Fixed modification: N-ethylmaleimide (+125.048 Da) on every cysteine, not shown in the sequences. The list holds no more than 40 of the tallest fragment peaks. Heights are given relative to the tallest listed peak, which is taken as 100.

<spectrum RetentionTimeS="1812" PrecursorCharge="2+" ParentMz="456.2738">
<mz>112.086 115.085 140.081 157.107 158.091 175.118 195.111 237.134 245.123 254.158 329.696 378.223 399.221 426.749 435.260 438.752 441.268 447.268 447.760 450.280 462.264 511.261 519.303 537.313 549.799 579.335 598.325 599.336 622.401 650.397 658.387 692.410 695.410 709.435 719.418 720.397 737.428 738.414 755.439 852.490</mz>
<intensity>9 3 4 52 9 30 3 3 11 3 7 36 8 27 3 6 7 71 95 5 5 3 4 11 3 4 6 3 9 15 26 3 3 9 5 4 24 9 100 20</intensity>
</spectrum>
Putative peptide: RPPVSLSR [near certain, 99%]
Mods: none; Chemical formula: C39H70N14O11; Calculated mass: 910.5348 Da; Precursor error: -2.0 ppm; Intensity explained: 84%; Neutral mass: 910.533 Da; Termini: one end was not made by the enzyme
Fragment annotation: 112.086 R-NH3 immonium, 157.107 y1-H2O, 158.091 y1-NH3, 175.118 y1, 195.111 int. PP, 237.134 b2-NH3, 245.123 y2-NH3, 254.158 b2, 329.696 y6^2+, 378.223 y7^2+, 447.268 prec-H2O^2+, 447.760 prec-NH3^2+, 450.280 b4, 462.264 y4, 519.303 b5-H2O, 537.313 b5, 622.401 a6, 650.397 b6, 658.387 y6, 709.435 a7, 719.418 b7-H2O, 720.397 b7-NH3, 737.428 b7, 738.414 y7-NH3, 755.439 y7

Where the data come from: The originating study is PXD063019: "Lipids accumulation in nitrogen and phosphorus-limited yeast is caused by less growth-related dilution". Species in the dataset: Yarrowia lipolytica and Rhodotorula toruloides. The sample: strain: IFO0880; material: cells; method: label-free data-dependent acquisition, Orbitrap Fusion Lumos. Enzymatic digestion was performed using trypsin. Frag. method: HCD.